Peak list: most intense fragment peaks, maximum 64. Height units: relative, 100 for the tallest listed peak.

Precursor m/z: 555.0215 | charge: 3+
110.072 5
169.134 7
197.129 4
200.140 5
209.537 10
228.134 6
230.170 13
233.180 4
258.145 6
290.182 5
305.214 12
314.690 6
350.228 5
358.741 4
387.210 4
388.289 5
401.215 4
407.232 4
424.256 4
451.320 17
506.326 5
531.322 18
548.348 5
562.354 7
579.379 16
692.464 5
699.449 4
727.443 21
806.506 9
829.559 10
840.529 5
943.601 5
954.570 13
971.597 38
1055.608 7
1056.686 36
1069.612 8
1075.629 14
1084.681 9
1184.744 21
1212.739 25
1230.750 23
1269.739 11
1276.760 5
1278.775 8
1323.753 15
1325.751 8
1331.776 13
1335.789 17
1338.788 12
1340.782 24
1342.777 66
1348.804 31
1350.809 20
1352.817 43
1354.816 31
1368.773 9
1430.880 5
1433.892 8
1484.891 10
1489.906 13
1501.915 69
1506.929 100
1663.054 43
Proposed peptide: [TMTpro]-SRPVINIQK[TMTpro]
Confidence in the match: 0.99
Calculated monoisotopic mass: 1662.0438 Da | Mass error: -0.7 ppm | Bonds covered: 5 of 8 | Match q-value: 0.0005 | Protein: Integrin alpha-6 (ITGA6, P23229) | Protein's organism: Homo sapiens | Precursor neutral mass: 1662.043 Da | Residues whose order the peaks leave open: S1-R2, P3-I5
Explained peaks: 305.214 is intact tag | 314.690 is b3-NH3++ | 451.320 is y1 | 531.322 is b2-NH3 | 548.348 is b2 | 562.354 is y2-NH3 | 579.379 is y2 | 692.464 is y3 | 727.443 is b4-NH3 | 806.506 is y4 | 840.529 is b5-NH3 | 943.601 is a6 | 954.570 is b6-NH3 | 971.597 is b6 | 1056.686 is a7 | 1084.681 is b7 | 1184.744 is a8 | 1212.739 is b8 | 1663.054 is parent

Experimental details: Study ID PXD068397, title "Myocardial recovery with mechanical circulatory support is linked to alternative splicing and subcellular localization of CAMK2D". The sample was sourced from Homo sapiens. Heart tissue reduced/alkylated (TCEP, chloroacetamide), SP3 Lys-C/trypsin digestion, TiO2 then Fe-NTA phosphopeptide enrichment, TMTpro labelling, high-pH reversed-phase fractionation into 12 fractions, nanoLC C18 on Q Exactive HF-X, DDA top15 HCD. Protease for the digest: trypsin. For these measurements the instrument was Q Exactive HF-X. Note that fragments of known charge are reported as if singly charged.